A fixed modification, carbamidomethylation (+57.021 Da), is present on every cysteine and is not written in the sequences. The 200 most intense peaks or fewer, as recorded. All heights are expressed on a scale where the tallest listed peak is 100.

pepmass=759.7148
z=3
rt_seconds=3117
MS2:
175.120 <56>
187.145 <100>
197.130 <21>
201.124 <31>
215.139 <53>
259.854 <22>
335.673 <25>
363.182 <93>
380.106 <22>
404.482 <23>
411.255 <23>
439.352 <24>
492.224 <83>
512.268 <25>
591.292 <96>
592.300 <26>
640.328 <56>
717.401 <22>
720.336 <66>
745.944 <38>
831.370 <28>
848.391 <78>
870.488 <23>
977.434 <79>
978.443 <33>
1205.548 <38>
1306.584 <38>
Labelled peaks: y1 175.12, y3 363.18, y4 492.22, y5 591.29, y6 720.34, y7 848.39, y8 977.43, y10 1205.55, y11 1306.58, b2 215.14, b8 870.49, y7-NH3 831.37, b2-H2O 197.13, b6-H2O 640.33, a2 187.15, internal VT 201.12, y5 iso1 592.30, y8 iso1 978.44
Possible sequences:
1. TLDNLTIVTTDLEQEVEGMR	0.99
Mods: none; Formula: C95H161N25O37S; Precursor mass error: +0.9 ppm; Backbone bonds with an ion: 11 of 19; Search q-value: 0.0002

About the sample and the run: Protein cleavage by trypsin. Spectra from Q Exactive HF, fragmentation method HCD.